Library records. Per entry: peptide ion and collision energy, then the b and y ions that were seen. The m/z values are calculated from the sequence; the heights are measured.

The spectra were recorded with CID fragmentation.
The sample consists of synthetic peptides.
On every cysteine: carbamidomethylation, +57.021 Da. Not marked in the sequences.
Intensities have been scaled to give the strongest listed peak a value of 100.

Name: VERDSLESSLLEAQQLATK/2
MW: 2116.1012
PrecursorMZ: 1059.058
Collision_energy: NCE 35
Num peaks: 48
319.198 6 y(3)
385.219 5 b(3)
432.282 16 y(4)
500.246 22 b(4)
501.285 6 y(9)^2+
502.238 2 b(9)^2+
557.827 2 y(10)^2+
558.780 2 b(10)^2+
560.340 9 y(5)
587.278 5 b(5)
601.343 7 y(11)^2+
615.322 3 b(11)^2+
644.859 3 y(12)^2+
679.844 6 b(12)^2+
688.399 11 y(6)
700.362 18 b(6)
709.380 1 y(13)^2+
715.362 5 b(13)^2+
759.436 50 y(7)
779.391 7 b(14)^2+
809.438 2 y(15)^2+
829.405 60 b(7)
843.421 15 b(15)^2+
888.479 44 y(8)
899.963 12 b(16)^2+
916.437 16 b(8)
935.481 10 b(17)^2+
945.002 66 y(17)^2+
986.005 14 b(18)^2+
1001.563 33 y(9)
1003.469 18 b(9)
1009.524 5 y(18)^2+
1114.647 15 y(10)
1116.553 43 b(10)
1201.679 28 y(11)
1229.637 76 b(11)
1288.711 42 y(12)
1358.680 100 b(12)
1417.753 11 y(13)
1429.717 42 b(13)
1530.837 8 y(14)
1557.776 37 b(14)
1617.869 22 y(15)
1685.834 22 b(15)
1732.896 4 y(16)
1798.918 24 b(16)
1869.955 23 b(17)
1971.003 6 b(18)

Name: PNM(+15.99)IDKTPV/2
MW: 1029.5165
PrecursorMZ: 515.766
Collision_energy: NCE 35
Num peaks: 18
212.103 13 b(2)
215.139 100 y(2)
280.158 1 y(5)^2+
316.187 20 y(3)
359.138 16 b(3)
408.700 8 b(7)^2+
410.218 2 y(7)^2+
444.282 16 y(4)
457.226 19 b(8)^2+
467.239 5 y(8)^2+
472.222 15 b(4)
559.309 12 y(5)
587.249 27 b(5)
672.393 12 y(6)
715.344 43 b(6)
816.392 68 b(7)
819.428 14 y(7)
933.471 5 y(8)

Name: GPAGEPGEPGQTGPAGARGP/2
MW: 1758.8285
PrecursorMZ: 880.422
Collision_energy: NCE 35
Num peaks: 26
412.183 7 b(5)
457.252 6 y(5)
509.235 2 b(6)
533.275 9 y(12)^2+
566.257 4 b(7)
625.342 6 y(7)
626.307 2 y(14)^2+
674.834 49 y(15)^2+
682.363 12 y(8)
695.299 30 b(8)
739.355 1 y(16)^2+
767.866 5 y(17)^2+
783.411 13 y(9)
822.890 1 b(19)^2+
849.374 2 b(10)
851.911 2 y(19)^2+
911.469 2 y(10)
968.491 3 y(11)
977.432 5 b(11)
1065.544 100 y(12)
1078.480 4 b(12)
1135.501 2 b(13)
1194.586 4 y(13)
1251.608 3 y(14)
1303.591 4 b(15)
1348.660 59 y(15)